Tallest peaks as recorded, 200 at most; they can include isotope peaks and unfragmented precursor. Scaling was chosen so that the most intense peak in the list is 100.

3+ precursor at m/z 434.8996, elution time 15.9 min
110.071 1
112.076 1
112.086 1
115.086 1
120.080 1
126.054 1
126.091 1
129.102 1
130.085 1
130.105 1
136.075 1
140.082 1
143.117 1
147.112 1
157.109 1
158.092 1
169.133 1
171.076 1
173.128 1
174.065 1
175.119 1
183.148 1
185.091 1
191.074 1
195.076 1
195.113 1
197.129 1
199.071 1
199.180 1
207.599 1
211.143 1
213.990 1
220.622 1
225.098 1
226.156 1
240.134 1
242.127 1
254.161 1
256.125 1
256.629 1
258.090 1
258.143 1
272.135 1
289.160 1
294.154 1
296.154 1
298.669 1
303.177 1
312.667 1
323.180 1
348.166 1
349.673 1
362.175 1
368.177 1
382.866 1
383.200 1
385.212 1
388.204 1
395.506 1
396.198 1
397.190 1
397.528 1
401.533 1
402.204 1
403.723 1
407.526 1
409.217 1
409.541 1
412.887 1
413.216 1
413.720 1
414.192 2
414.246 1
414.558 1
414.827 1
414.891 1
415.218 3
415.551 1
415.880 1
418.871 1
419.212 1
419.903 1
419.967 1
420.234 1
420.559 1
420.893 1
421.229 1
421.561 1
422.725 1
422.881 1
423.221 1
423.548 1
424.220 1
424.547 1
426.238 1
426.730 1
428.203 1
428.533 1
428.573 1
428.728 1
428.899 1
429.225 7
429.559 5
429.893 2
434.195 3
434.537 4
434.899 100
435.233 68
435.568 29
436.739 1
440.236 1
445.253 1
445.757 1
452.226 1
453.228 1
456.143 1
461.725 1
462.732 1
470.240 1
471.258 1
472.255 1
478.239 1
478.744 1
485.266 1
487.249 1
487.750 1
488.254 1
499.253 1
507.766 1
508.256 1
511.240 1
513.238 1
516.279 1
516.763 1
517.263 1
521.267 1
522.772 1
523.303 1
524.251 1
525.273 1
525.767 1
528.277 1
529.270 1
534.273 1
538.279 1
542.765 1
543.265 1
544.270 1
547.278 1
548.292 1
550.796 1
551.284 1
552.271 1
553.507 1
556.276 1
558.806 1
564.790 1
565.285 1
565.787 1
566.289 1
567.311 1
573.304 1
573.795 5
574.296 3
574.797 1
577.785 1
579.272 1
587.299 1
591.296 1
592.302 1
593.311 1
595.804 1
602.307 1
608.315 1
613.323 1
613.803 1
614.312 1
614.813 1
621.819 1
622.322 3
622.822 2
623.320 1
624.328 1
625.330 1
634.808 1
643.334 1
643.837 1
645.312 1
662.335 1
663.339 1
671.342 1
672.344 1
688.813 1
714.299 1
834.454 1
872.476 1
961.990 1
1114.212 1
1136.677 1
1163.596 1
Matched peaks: 175.119 y1 | 289.160 y2 | 452.226 y3 | 445.253 y7++ | 525.273 y8++ | 573.795 y9++ | 382.866 y9+++ | 254.161 b2 | 414.192 b3 | 207.599 b3++ | 511.240 b4 | 256.125 b4++ | 312.667 b5++ | 426.238 b7++ | 507.766 b8++ | 564.790 b9++ | 157.109 y1-H2O | 158.092 y1-NH3 | 272.135 y2-NH3 | 591.296 y4-NH3 | 296.154 y4-NH3++ | 662.335 y5-NH3 | 872.476 y7-NH3 | 436.739 y7-NH3++ | 565.285 y9-NH3++ | 499.253 b8-NH3++ | 556.276 b9-NH3++ | 428.899 p-H2O+++ | 429.225 p-NH3+++ | 434.899 p+++ | 183.148 int(PL-CO) | 211.143 int(PL) | 258.090 int(PC(+57.02)) | 112.086 imm. R-NH3 | 136.075 imm. Y | 256.629 b4++ isotope | 383.200 y9+++ isotope | 429.559 p-NH3+++ isotope | 429.893 p-NH3+++ 2nd isotope | 435.233 p+++ isotope | 435.568 p+++ 2nd isotope | 445.757 y7++ isotope | 453.228 y3 isotope | 565.787 y9-NH3++ isotope | 566.289 y9-NH3++ 2nd isotope | 574.296 y9++ isotope | 574.797 y9++ 2nd isotope | 592.302 y4-NH3 isotope | 663.339 y5-NH3 isotope
Candidate peptides:
1. RPC(+57.02)PLARYNR [99%]
Modified residues: carbamidomethylation on C3
Theoretical neutral mass: 1301.6775 Da
Mass error: -0.4 ppm
Bonds covered: 8 of 9
Neutral mass: 1301.677 Da
Order not shown by the fragments: A6-R7

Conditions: Method used for fragmentation: HCD. Origin: chemical peptide synthesis.